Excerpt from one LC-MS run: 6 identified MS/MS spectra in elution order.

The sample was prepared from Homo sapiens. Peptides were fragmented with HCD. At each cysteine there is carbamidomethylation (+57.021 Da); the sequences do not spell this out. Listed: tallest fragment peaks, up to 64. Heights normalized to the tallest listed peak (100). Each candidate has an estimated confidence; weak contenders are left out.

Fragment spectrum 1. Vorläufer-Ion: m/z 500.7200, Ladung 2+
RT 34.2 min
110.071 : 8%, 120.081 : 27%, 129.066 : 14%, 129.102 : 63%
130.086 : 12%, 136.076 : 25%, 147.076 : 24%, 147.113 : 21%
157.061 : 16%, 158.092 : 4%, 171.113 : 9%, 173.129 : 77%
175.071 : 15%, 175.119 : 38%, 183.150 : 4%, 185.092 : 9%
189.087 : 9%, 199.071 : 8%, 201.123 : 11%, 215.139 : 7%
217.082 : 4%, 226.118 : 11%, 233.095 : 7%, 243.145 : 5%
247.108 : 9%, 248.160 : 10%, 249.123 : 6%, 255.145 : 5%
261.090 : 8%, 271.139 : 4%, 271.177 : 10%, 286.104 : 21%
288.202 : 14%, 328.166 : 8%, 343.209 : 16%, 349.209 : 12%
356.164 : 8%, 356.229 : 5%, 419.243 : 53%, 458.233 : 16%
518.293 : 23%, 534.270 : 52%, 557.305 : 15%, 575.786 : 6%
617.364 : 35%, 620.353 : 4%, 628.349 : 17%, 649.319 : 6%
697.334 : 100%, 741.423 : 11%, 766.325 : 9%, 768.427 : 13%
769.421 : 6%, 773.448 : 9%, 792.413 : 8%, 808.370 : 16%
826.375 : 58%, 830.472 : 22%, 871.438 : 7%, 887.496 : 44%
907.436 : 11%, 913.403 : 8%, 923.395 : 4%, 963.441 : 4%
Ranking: {"SSEYDMLR": 0.90}
Protein: Transcription initiation factor TFIID subunit 7-like (TAF7L, Q5H9L4)
Species: Homo sapiens
Order taken from the database: none
Peaks accounted for: 175.12 (y1+); 288.20 (y2+); 419.24 (y3+); 534.27 (y4+); 697.33 (y5+); 826.38 (y6+); 913.40 (y7+); 175.07 (b2+); 158.09 (y1-NH3+); 271.18 (y2-NH3+); 808.37 (y6-H2O+); 157.06 (b2-H2O+); 286.10 (b3-H2O+); 147.08 (a2+); 189.09 (SE-CO internal); 199.07 (SE-H2O internal); 217.08 (SE internal); 136.08 (Imm-Y)

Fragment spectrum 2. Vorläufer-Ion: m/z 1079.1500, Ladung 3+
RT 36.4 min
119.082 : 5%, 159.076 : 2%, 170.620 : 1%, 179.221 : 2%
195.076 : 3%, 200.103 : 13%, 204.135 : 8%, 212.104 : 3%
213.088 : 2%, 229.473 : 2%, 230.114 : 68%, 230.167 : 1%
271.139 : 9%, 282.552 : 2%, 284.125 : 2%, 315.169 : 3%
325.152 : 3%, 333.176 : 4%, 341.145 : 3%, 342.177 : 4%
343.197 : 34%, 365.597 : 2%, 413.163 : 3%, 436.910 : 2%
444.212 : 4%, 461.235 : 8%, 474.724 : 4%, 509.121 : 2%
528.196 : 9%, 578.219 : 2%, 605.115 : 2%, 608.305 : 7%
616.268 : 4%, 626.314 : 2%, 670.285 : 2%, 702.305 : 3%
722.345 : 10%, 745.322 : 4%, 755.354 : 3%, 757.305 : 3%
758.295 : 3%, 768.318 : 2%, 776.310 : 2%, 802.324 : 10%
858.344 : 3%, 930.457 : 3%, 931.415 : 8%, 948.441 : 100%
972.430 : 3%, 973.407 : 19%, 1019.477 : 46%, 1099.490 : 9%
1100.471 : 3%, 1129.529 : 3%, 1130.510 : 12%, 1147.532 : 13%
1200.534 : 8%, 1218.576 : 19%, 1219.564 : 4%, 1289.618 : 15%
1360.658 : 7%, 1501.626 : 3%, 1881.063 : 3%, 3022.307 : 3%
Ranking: {"TQIPADEDTQTDADSSAQAAAQAPENFQEGK picked at isotope +1": 0.90}
Protein: Transcription initiation factor TFIID subunit 7-like (TAF7L, Q5H9L4)
Species: Homo sapiens
Order taken from the database: T1-Q2, P4-D6, D8-Q10, D12-D14, S15-Q18, P24-E25, G30-K31
Peaks accounted for: 204.14 (y2+); 333.18 (y3+); 461.24 (y4+); 608.31 (y5+); 722.35 (y6+); 948.44 (y8+); 474.72 (y8++); 1019.48 (y9+); 1147.53 (y10+); 1218.58 (y11+); 1289.62 (y12+); 1360.66 (y13+); 230.11 (b2+); 343.20 (b3+); 626.31 (b6+); 755.35 (b7+); 1099.49 (b10+); 1200.53 (b11+); 1501.63 (b14+); 315.17 (y3-H2O+); 444.21 (y4-NH3+); 931.42 (y8-NH3+); 1129.53 (y10-H2O+); 1130.51 (y10-NH3+); 212.10 (b2-H2O+); 213.09 (b2-NH3+); 159.08 (SA internal); 200.10 (AQ internal); 271.14 (AQA internal); 284.13 (PAD internal); 341.15 (PEN internal); 342.18 (AQAA internal); 528.20 (PADED internal); 616.27 (PENFQ internal)

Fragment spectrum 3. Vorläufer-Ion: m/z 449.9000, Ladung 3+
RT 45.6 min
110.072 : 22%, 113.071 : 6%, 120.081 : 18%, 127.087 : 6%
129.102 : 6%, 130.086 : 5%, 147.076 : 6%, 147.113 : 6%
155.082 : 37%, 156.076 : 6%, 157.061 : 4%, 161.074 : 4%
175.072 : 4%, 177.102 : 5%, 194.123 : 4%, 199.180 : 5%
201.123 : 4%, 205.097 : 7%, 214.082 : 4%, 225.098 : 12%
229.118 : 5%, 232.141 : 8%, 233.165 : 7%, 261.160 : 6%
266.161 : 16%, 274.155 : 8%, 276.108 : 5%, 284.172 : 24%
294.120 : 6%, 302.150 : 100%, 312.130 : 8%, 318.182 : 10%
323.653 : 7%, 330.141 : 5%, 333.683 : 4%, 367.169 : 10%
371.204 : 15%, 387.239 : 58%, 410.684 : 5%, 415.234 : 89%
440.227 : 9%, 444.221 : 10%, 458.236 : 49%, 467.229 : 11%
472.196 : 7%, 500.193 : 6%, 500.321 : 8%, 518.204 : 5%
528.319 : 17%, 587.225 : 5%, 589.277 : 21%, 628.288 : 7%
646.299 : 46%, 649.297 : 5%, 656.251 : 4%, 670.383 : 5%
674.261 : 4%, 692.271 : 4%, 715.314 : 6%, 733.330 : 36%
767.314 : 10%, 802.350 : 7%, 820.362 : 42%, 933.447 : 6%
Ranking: {"PGFLISSGMSSHK": 0.90}
Protein: Transcription initiation factor TFIID subunit 7-like (TAF7L, Q5H9L4)
Species: Homo sapiens
Order taken from the database: P1-G2
Peaks accounted for: 147.11 (y1+); 284.17 (y2+); 371.20 (y3+); 458.24 (y4+); 589.28 (y5+); 646.30 (y6+); 323.65 (y6++); 733.33 (y7+); 367.17 (y7++); 820.36 (y8+); 410.68 (y8++); 933.45 (y9+); 467.23 (y9++); 155.08 (b2+); 302.15 (b3+); 415.23 (b4+); 528.32 (b5+); 129.10 (y1-H2O+); 130.09 (y1-NH3+); 266.16 (y2-H2O+); 177.10 (y3-H2O++); 440.23 (y4-H2O+); 628.29 (y6-H2O+); 715.31 (y7-H2O+); 802.35 (y8-H2O+); 127.09 (a2+); 274.16 (a3+); 387.24 (a4+); 500.32 (a5+); 444.22 (parent-NH3+++); 147.08 (SS-CO internal); 157.06 (SS-H2O internal); 175.07 (SS internal); 201.12 (IS internal); 205.10 (GF internal); 225.10 (SH internal); 233.17 (FL-CO internal); 261.16 (FL internal); 294.12 (SSH-H2O internal); 312.13 (SSH internal); 318.18 (GFL internal); 110.07 (Imm-H); 120.08 (Imm-F)

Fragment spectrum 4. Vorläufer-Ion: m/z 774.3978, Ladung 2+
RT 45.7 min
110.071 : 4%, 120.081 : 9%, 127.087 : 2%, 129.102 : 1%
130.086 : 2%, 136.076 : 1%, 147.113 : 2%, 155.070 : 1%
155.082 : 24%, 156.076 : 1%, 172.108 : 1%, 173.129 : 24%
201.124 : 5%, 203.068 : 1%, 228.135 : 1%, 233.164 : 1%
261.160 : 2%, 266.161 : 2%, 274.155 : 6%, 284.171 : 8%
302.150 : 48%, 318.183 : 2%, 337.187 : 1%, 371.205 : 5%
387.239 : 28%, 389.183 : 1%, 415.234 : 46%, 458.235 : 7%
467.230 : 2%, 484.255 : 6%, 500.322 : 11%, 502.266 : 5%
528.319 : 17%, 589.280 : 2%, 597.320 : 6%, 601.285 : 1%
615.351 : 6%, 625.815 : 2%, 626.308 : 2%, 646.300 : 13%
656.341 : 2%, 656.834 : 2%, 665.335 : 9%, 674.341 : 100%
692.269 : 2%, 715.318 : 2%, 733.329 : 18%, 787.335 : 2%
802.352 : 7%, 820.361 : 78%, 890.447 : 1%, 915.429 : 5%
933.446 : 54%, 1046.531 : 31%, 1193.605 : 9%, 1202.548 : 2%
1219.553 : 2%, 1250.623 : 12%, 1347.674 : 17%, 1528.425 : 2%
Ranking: {"SIPGFLISSGMSSHK": 0.99}
Protein: Transcription initiation factor TFIID subunit 7-like (TAF7L, Q5H9L4)
Species: Homo sapiens
Order taken from the database: S1-I2
Peaks accounted for: 147.11 (y1+); 284.17 (y2+); 371.21 (y3+); 458.24 (y4+); 589.28 (y5+); 646.30 (y6+); 733.33 (y7+); 820.36 (y8+); 933.45 (y9+); 467.23 (y9++); 1046.53 (y10+); 1193.61 (y11+); 1250.62 (y12+); 625.82 (y12++); 1347.67 (y13+); 674.34 (y13++); 201.12 (b2+); 502.27 (b5+); 615.35 (b6+); 129.10 (y1-H2O+); 130.09 (y1-NH3+); 266.16 (y2-H2O+); 715.32 (y7-H2O+); 802.35 (y8-H2O+); 915.43 (y9-H2O+); 665.34 (y13-H2O++); 337.19 (b4-H2O+); 484.26 (b5-H2O+); 173.13 (a2+); 127.09 (PG-CO internal); 155.08 (PG internal); 233.16 (FL-CO internal); 261.16 (FL internal); 302.15 (PGF internal); 318.18 (GFL internal); 415.23 (IPGF internal); 528.32 (PGFLI internal); 110.07 (Imm-H); 120.08 (Imm-F)

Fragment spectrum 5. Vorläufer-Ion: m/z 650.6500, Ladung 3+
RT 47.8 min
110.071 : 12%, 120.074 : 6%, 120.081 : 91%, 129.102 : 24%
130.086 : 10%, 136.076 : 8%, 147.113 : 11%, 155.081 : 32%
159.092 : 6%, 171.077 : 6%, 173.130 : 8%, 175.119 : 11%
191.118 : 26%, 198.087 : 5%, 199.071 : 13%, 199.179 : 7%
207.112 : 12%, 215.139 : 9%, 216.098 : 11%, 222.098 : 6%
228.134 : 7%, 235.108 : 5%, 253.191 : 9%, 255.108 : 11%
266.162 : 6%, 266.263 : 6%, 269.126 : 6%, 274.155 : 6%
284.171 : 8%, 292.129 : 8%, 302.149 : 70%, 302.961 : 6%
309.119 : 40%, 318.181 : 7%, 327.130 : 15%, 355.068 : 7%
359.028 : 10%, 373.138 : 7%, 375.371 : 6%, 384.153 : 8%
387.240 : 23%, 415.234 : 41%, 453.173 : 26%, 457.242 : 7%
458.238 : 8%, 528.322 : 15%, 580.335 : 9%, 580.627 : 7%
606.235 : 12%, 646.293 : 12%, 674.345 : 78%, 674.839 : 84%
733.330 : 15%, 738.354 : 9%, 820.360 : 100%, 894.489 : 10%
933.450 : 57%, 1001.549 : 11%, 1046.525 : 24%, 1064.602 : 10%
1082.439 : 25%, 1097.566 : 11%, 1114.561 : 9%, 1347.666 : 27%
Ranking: {"ESQGSIPGFLISSGMSSHK picked at isotope +1": 0.90}
Protein: Transcription initiation factor TFIID subunit 7-like (TAF7L, Q5H9L4)
Species: Homo sapiens
Order taken from the database: E1-I6, P7-F9, G14-M15
Peaks accounted for: 147.11 (y1+); 284.17 (y2+); 458.24 (y4+); 646.29 (y6+); 733.33 (y7+); 820.36 (y8+); 933.45 (y9+); 1046.53 (y10+); 1347.67 (y13+); 674.35 (y13++); 129.10 (y1-H2O+); 130.09 (y1-NH3+); 266.16 (y2-H2O+); 199.07 (b2-H2O+); 327.13 (b3-H2O+); 384.15 (b4-H2O+); 738.35 (b8-H2O+); 155.08 (PG internal); 198.09 (SQ-H2O internal); 216.10 (SQ internal); 302.15 (PGF internal); 318.18 (GFL internal); 415.23 (IPGF internal); 110.07 (Imm-H); 120.08 (Imm-F)

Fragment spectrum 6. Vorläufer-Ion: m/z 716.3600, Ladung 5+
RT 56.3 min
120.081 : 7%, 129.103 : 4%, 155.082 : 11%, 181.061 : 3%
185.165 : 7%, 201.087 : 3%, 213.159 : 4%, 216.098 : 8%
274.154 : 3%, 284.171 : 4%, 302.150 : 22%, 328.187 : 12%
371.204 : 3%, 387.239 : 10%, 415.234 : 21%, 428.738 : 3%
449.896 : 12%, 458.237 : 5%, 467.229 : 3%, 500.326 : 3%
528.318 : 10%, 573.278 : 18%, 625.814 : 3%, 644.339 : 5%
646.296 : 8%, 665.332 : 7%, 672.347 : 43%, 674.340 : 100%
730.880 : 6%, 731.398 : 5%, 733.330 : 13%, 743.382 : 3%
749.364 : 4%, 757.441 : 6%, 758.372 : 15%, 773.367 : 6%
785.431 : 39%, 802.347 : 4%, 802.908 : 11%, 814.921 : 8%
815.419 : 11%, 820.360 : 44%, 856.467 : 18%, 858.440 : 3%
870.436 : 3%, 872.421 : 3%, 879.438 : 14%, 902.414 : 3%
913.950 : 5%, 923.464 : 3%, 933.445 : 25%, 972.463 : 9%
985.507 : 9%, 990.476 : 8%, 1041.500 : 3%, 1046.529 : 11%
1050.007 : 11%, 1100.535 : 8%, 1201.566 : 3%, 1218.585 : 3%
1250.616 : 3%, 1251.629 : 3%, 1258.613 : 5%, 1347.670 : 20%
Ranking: {"TRWEVIAEDGTKEIESQGSIPGFLISSGMSSHK picked at isotope +1": 0.90}
Protein: Transcription initiation factor TFIID subunit 7-like (TAF7L, Q5H9L4)
Species: Homo sapiens
Order taken from the database: T1-E4, G10-T11, K12-E13, S16-Q17, G18-S19, G22-F23, G28-M29, H32-K33
Peaks accounted for: 284.17 (y2+); 371.20 (y3+); 458.24 (y4+); 646.30 (y6+); 733.33 (y7+); 820.36 (y8+); 933.45 (y9+); 467.23 (y9++); 1046.53 (y10+); 1250.62 (y12+); 625.81 (y12++); 1347.67 (y13+); 674.34 (y13++); 449.90 (y13+++); 730.88 (y14++); 802.91 (y16++); 573.28 (b4+); 672.35 (b5+); 785.43 (b6+); 856.47 (b7+); 428.74 (b7++); 985.51 (b8+); 1100.54 (b9+); 1258.61 (b11+); 758.37 (b13++); 814.92 (b14++); 879.44 (b15++); 129.10 (y1-H2O+); 802.35 (y8-H2O+); 665.33 (y13-H2O++); 749.36 (b13-H2O++); 870.44 (b15-H2O++); 913.95 (b16-H2O++); 1050.01 (b19-H2O++); 155.08 (PG internal); 185.17 (VI-CO internal); 201.09 (AE internal); 213.16 (VI internal); 216.10 (SQ internal); 302.15 (PGF internal); 415.23 (IPGF internal); 528.32 (PGFLI internal); 120.08 (Imm-F); 815.42 (b14++ M+1); 1251.63 (y12+ M+1)